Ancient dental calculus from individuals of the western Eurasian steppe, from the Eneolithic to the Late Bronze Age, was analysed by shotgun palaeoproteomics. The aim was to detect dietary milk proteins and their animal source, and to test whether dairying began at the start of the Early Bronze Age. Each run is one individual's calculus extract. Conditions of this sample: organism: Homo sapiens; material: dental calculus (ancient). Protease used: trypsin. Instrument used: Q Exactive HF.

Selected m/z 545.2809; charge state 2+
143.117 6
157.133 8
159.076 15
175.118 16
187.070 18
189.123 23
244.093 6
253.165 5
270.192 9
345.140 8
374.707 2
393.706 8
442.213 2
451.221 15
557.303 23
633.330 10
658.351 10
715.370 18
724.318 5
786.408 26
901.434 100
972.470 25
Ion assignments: 901.434: b9; 786.408: b8; 972.470: b10; 189.123: y2; 557.303: b5; 187.070: int(GE); 715.370: b7; 451.221: b9 2+; 159.076: int(TG); 658.351: b6; 270.192: b2; 345.140: int(GETG); 393.706: b8 2+; 244.093: int(GAD); 253.165: b2-NH3; 442.213: b9-H2O 2+
Match: IRTGETGADAV (prob. 0.99)
Mods: none; Precursor error: +1.0 ppm; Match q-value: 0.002; Residues the ladder does not order: I1-R2, T3-E5